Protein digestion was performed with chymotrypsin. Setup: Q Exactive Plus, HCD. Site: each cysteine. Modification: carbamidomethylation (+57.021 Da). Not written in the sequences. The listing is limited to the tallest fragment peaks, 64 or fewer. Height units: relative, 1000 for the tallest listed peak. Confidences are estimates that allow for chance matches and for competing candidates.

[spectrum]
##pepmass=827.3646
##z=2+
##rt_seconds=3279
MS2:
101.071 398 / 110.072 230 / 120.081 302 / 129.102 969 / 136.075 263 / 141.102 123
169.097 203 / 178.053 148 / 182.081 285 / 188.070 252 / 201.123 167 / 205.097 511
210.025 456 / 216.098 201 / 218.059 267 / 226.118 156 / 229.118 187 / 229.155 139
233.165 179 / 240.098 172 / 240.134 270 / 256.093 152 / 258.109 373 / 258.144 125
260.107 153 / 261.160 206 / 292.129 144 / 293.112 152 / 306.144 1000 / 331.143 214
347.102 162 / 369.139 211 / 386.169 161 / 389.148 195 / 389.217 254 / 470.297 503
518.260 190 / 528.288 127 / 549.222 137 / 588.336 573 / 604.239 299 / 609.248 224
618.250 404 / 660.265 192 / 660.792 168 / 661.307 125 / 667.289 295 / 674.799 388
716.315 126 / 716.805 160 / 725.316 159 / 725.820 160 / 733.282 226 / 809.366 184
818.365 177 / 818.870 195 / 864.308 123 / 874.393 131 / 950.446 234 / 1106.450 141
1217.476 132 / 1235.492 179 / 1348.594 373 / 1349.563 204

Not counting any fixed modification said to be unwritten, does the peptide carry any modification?
Negative.

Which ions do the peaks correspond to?
205.097 -> y1+, 306.144 -> y2+, 218.059 -> b2+, 347.102 -> b3+, 604.239 -> b5+, 733.282 -> b6+, 864.308 -> b7+, 1106.450 -> b9+, 1235.492 -> b10+, 618.250 -> b10++, 1348.594 -> b11+, 674.799 -> b11++, 725.316 -> b12++, 1217.476 -> b10-H2O+, 609.248 -> b10-H2O++, 716.315 -> b12-H2O++, 716.805 -> b12-NH3++, 818.365 -> precursor-H2O++, 725.820 -> b12++ isotope, 818.870 -> precursor-H2O++ isotope

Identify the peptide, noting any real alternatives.
- GCEKEEMNKEITW 99%

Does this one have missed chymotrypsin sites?
It has none.

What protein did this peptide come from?
Golgin subfamily A member 4 (GOLGA4, Q13439), residues 1084 to 1096.